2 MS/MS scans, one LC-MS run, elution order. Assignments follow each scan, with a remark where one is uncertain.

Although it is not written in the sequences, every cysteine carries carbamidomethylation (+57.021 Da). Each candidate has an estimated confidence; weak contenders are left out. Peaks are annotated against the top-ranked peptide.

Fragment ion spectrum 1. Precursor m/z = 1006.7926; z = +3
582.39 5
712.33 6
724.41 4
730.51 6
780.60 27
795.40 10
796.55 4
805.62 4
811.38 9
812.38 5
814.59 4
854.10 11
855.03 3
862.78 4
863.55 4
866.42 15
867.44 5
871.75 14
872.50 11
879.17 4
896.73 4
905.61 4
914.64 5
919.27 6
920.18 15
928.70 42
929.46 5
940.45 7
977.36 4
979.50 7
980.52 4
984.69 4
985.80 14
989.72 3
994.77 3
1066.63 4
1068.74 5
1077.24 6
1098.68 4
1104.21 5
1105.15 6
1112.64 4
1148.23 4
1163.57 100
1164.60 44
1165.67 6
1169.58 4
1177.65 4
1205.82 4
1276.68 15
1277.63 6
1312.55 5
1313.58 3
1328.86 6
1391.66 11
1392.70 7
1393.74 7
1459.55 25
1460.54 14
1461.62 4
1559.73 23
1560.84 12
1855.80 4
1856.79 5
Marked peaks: y11²⁺ at 582.39; b6 at 712.33; y6 at 724.41; y15²⁺ at 780.60; y7 at 795.40; y7 iso1 at 796.55; b7 at 811.38; b7 iso1 at 812.38; y16²⁺ at 854.10; y8 at 866.42; y8 iso1 at 867.44; b15²⁺ at 871.75; b16²⁺ at 928.70; b8 at 940.45; y9 at 979.50; y9 iso1 at 980.52; y10 at 1066.63; b20²⁺ at 1112.64; b21²⁺ at 1148.23; y11 at 1163.57; y11 iso1 at 1164.60; b10 at 1169.58; y12 at 1276.68; y12 iso1 at 1277.63; b11 at 1312.55; b11 iso1 at 1313.58; y13 at 1391.66; y13 iso1 at 1392.70; b12 at 1459.55; b12 iso1 at 1460.54; y15 at 1559.73; y15 iso1 at 1560.84; b16 at 1855.80; b16 iso1 at 1856.79
Proposed peptide: SHCIAE(me)VENDE(me)M(ox)PADLPSLAADFVESK
Estimated probability: 65%
Also possible: SHCIAE(me)VEND(me)EM(ox)PADLPSLAADFVESK 10%; SHCIAE(me)VE(me)NDEM(ox)PADLPSLAADFVESK 5%
Taxon: Homo sapiens
Neutral mass: 3017.356 Da

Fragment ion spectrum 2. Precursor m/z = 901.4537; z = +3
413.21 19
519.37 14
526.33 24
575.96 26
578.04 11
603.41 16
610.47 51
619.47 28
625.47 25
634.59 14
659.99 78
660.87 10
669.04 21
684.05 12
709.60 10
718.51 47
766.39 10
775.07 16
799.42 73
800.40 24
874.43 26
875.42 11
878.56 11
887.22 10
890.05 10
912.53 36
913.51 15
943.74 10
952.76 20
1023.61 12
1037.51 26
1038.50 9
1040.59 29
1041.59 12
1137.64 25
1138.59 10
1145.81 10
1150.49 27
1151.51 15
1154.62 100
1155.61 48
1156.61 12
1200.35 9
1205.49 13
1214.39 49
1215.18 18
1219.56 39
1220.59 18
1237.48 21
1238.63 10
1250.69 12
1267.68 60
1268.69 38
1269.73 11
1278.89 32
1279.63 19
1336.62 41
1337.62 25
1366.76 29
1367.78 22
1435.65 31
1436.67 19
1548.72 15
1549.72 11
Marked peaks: none
Proposed peptide: no confident match
Neutral mass: 2701.339 Da

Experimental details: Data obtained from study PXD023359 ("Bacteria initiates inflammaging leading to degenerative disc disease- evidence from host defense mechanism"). The sample was taken from Homo sapiens. Experimental condition: clinical group: degenerated disc. Peptides were produced with trypsin as the protease. Peptides were fragmented with CID and the spectra were recorded on LTQ Orbitrap Velos. Low-resolution MS/MS; allow 0.5 m/z on fragment masses.